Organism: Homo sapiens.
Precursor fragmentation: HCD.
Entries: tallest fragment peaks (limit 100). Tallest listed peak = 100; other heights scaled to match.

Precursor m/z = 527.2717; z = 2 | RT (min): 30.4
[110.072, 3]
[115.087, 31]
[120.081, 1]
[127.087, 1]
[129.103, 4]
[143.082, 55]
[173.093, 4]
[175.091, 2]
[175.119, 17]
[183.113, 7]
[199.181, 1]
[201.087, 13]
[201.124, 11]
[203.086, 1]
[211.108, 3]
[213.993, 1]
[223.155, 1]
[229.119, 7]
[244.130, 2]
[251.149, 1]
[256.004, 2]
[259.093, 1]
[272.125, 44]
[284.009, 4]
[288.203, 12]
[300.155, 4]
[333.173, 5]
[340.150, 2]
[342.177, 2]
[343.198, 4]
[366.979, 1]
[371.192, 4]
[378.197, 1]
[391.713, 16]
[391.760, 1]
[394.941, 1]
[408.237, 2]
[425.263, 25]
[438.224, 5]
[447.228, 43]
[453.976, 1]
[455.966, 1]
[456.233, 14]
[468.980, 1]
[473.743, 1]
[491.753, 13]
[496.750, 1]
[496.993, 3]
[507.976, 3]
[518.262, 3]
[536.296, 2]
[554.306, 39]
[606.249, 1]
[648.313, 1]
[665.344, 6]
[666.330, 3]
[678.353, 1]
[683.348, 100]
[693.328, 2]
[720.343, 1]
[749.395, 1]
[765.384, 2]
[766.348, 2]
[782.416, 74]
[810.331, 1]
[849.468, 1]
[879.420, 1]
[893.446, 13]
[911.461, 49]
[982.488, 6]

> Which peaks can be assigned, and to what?
- imm H, 110.072
- a2, 115.087
- b2, 143.082
- internal AE-CO, 173.093
- y1, 175.119
- internal AE, 201.087
- internal EV-CO, 201.124
- internal EV-H2O, 211.108
- internal HL-CO, 223.155
- internal EV, 229.119
- a3, 244.130
- internal HL, 251.149
- internal EE, 259.093
- b3, 272.125
- y2, 288.203
- internal AEV, 300.155
- y5-H2O(2+), 333.173
- y5(2+), 342.177
- a4, 343.198
- b4, 371.192
- y6(2+), 391.713
- y3-NH3, 408.237
- y3, 425.263
- y7-H2O(2+), 447.228
- y7(2+), 456.233
- y8(2+), 491.753
- precursor-H2O(2+), 518.262
- y4-H2O, 536.296
- y4, 554.306
- y5-H2O, 665.344
- y5, 683.348
- y6-NH3, 765.384
- y6, 782.416
- b8, 879.420
- y7-H2O, 893.446
- y7, 911.461
- y8, 982.488

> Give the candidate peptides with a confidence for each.
AAEVEEHLR
Confidence: very strong

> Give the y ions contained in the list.
y1, y2, y3, y4, y5, y6, y7 and y8.

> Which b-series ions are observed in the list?
b2, b3, b4 and b8.